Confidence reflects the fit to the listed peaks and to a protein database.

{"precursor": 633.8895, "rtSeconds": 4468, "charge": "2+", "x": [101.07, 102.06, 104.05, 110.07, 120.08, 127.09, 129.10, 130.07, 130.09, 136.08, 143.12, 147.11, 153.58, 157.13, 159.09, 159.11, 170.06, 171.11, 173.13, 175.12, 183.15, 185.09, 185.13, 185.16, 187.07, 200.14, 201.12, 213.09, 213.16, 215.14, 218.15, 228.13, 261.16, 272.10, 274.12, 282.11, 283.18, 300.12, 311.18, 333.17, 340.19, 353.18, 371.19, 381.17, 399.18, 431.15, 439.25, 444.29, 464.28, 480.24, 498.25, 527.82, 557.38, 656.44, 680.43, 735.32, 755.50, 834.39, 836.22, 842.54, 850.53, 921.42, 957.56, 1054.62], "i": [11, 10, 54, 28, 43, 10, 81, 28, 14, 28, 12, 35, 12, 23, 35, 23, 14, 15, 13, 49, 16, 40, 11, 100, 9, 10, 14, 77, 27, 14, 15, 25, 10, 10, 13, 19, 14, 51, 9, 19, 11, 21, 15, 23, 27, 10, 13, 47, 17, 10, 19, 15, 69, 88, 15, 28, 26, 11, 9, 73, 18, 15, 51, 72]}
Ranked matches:
#1 LVPDSVVIGLVR | 99%
Modifications: none
Monoisotopic mass: 1265.7707 Da
Error: -4.9 ppm
Intensity explained: 40%
Bond coverage: 7 of 11
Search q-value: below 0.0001
Organism: Nitrospira moscoviensis
Observed mass: 1265.764 Da
Residues whose order the peaks leave open: L1-V2, S5-V6, G9-V11
Fragment matches: a2 at 185.16, y6 at 656.44, y8 at 842.54, y10 at 1054.62, y5 at 557.38, PDS internal at 300.12, y9 at 957.56, y1 at 175.12, y4 at 444.29, VPDS internal at 399.18, b2 at 213.16, PDS-H2O internal at 282.11, PDSVV internal at 498.25, y10²⁺ at 527.82

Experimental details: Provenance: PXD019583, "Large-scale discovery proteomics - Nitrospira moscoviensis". The sample under study is from Nitrospira moscoviensis. Recorded for this sample: run type: fraction series; strain: M-1; genome: NZ_CP011801.1; material: cells; medium: NOB mineral salts medium with nitrite; setting: membrane bioreactor, steady state; extract: soluble protein fraction, high pH reversed-phase fractionated; fraction: high pH fraction 8. Protease: trypsin. Spectra were acquired on Q Exactive.